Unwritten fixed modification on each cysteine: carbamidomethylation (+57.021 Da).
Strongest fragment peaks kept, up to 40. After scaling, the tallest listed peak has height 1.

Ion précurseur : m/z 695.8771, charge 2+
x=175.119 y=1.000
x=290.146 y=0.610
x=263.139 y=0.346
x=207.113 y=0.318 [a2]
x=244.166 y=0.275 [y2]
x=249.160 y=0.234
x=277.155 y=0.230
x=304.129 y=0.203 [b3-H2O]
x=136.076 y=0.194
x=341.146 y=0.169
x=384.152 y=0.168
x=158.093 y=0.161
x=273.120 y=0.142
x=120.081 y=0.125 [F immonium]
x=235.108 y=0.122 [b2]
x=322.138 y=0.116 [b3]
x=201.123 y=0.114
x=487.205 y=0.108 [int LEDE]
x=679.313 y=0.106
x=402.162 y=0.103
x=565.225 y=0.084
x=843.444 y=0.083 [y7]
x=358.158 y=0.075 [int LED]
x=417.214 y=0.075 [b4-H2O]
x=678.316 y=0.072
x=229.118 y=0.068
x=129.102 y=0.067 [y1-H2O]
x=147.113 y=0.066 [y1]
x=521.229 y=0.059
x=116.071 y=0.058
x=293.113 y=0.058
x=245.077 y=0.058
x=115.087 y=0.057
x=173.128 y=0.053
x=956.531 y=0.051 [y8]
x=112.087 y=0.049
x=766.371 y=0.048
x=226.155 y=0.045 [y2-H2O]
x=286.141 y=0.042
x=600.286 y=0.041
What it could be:
1. SFSLILEDEIPK (0.99)
Monoisotopic mass: 1389.7391 Da; Precursor error: +0.4 ppm; Share of listed intensity explained: 29%; Cleavage: one end was not made by the enzyme

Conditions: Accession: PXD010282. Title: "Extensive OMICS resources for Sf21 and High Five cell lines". The study's record names Spodoptera frugiperda and Trichoplusia ni. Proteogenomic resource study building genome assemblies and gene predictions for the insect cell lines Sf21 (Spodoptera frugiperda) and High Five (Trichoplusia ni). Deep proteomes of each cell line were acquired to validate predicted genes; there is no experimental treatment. The proteins underwent trypsin digestion. Multiply charged fragments may be listed at their singly charged m/z, since the data were charge-deconvoluted.